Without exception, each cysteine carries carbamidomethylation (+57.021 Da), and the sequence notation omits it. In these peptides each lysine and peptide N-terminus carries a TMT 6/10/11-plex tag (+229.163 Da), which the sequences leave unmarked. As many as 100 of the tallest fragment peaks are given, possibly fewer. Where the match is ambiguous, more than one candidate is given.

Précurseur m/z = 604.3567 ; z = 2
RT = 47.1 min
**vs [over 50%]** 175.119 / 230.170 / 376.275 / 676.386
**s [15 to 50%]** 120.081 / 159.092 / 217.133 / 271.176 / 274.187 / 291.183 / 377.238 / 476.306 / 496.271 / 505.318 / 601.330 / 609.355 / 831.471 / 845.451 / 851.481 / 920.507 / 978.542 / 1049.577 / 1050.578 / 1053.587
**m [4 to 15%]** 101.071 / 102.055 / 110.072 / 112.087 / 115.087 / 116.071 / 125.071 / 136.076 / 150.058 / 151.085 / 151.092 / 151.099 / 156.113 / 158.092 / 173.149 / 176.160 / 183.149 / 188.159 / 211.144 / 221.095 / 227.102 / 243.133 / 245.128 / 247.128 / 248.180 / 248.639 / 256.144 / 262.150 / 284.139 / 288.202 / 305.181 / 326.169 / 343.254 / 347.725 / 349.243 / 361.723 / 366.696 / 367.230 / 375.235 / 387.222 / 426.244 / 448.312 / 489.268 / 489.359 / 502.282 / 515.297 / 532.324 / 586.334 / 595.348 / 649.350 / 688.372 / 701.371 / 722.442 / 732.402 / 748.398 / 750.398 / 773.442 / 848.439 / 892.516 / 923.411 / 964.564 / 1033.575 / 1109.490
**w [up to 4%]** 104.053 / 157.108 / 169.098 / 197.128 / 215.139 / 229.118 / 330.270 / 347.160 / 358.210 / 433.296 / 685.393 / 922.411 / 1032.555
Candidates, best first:
1. FVEAPFLR, high, 99%
Monoisotopic mass: 1206.6964 Da
Precursor mass error: +2.0 ppm
Explained intensity: 39%
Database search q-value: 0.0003
Observed mass: 1206.699 Da
Ion assignments: y1 (175.119), whole tag (230.170), b4 (676.386), Imm-F (120.081), b1 (377.238), b6 (920.507), y7 (831.471), y2-NH3 (271.176), b2 (476.306), y4-NH3 (515.297), y1-NH3 (158.092), a1 (349.243), y6 (732.402), y4 (532.324), Imm-E (102.055), y2 (288.202), a6 (892.516), Imm-R-NH3 (112.087), p-H2O^2 (595.348), y5-NH3 (586.334), a2 (448.312), b5 (773.442), y1-H2O (157.108), int(PFL) (358.210)

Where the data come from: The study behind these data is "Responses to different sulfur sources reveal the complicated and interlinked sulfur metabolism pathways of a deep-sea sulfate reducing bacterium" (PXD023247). Material from Oceanidesulfovibrio marinus was analysed. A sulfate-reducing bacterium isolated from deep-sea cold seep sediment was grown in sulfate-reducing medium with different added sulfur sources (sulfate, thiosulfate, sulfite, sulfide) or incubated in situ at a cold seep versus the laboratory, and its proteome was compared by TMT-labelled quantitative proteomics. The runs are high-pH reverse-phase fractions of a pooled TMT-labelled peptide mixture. Proteolysis: trypsin. Fragmentation was carried out by HCD, with Q Exactive Plus as the instrument.